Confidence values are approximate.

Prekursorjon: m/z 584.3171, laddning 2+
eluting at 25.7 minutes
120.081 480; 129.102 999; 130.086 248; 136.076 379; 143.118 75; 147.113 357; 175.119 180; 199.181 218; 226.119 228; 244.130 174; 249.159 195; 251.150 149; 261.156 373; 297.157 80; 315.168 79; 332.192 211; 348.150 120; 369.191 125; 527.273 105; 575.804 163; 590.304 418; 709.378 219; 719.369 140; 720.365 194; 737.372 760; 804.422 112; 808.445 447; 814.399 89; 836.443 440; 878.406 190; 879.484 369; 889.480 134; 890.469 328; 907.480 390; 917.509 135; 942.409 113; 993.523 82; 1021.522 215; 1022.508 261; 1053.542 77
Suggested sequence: RASAGFFVANK - 0.99
PTMs: none | Calculated mass: 1166.6196 Da | Precursor error: +0.0 ppm | Share of listed intensity explained: 67% | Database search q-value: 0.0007 | Measured neutral mass: 1166.620 Da | Order taken from the database: R1-F6
Fragment assignments:
120.081 480 "imm(F)"; 129.102 999 "y1-H2O"; 130.086 248 "y1-NH3"; 136.076 379 "?"; 143.118 75 "?"; 147.113 357 "y1"; 175.119 180 "?"; 199.181 218 "?"; 226.119 228 "?"; 244.130 174 "y2-NH3"; 249.159 195 "?"; 251.150 149 "?"; 261.156 373 "y2"; 297.157 80 "?"; 315.168 79 "y3-NH3"; 332.192 211 "y3"; 348.150 120 "?"; 369.191 125 "b7^2"; 527.273 105 "?"; 575.804 163 "precursor-NH3^2"; 590.304 418 "b6"; 709.378 219 "a7"; 719.369 140 "b7-H2O"; 720.365 194 "?"; 737.372 760 "b7"; 804.422 112 "?"; 808.445 447 "a8"; 814.399 89 "?"; 836.443 440 "b8"; 878.406 190 "?"; 879.484 369 "a9"; 889.480 134 "?"; 890.469 328 "?"; 907.480 390 "b9"; 917.509 135 "?"; 942.409 113 "?"; 993.523 82 "y10-H2O"; 1021.522 215 "b10"; 1022.508 261 "?"; 1053.542 77 "?"

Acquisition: The peptides come from proteins digested with trypsin. These are HCD spectra acquired on Orbitrap Exploris 480.